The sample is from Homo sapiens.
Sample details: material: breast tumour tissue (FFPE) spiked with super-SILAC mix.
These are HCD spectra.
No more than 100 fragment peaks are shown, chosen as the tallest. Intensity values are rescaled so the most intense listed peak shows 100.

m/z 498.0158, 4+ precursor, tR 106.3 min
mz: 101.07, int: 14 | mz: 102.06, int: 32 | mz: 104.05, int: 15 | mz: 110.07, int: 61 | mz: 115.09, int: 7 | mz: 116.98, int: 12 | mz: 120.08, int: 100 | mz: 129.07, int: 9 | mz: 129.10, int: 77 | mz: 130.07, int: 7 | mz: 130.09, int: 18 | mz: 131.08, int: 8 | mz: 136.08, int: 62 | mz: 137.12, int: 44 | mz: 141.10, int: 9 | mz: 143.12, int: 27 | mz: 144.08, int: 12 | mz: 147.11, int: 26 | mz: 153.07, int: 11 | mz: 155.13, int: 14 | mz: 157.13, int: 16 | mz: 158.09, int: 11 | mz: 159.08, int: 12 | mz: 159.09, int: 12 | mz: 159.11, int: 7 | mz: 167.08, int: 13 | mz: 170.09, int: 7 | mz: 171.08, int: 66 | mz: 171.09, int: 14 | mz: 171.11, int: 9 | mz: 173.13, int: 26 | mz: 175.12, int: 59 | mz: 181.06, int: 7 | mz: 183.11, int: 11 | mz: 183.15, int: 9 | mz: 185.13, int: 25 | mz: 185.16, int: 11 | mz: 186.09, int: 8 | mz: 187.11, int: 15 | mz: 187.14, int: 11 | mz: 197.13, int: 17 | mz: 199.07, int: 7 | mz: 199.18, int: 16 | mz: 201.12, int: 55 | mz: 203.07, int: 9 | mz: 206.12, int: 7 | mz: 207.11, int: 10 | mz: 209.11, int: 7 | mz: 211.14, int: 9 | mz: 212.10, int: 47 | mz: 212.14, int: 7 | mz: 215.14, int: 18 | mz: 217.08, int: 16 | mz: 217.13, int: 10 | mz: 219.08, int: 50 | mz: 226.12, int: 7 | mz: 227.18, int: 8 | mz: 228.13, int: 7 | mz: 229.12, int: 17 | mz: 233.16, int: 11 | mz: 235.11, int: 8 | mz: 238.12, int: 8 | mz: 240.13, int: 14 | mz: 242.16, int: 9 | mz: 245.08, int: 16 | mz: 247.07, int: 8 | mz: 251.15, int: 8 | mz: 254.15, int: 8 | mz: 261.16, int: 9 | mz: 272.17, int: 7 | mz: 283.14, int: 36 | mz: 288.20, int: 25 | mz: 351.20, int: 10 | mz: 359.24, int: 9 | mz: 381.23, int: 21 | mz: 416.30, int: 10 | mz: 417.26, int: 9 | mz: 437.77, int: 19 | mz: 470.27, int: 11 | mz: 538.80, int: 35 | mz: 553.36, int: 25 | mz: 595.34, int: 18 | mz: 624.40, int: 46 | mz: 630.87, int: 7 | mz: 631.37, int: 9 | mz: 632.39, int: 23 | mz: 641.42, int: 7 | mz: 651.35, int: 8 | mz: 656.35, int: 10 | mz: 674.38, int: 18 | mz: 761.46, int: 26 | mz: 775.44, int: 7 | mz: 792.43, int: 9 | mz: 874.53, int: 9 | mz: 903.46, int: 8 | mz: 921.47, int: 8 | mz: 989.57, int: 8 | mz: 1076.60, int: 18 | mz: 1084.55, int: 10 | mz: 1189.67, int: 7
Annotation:
  104.05 imm M
  110.07 imm H
  158.09 y1-NH3
  175.12 y1
  219.08 a2
  247.07 b2
  283.14 PNA internal
  288.20 y2
  381.23 y6^2
  416.30 y3
  437.77 y7^2
  538.80 y9^2
  553.36 y4
  595.34 y10^2
  624.40 y5
  630.87 y11^2
  631.37 y11^2 13C
  674.38 y12^2
  761.46 y6
  874.53 y7
  989.57 y8
  1076.60 y9
  1189.67 y10
Interpretation: DMPNALSALSDLHAHKLR (prob. 99%)
Molecular formula: C85H141N27O26S; Calculated mass: 1988.0262 Da; Mass error: +4.0 ppm; Share of listed intensity explained: 30%; Cleavages seen: 13 of 17; Source protein: Hemoglobin subunit alpha (HBA1, P69905); Taxon: Homo sapiens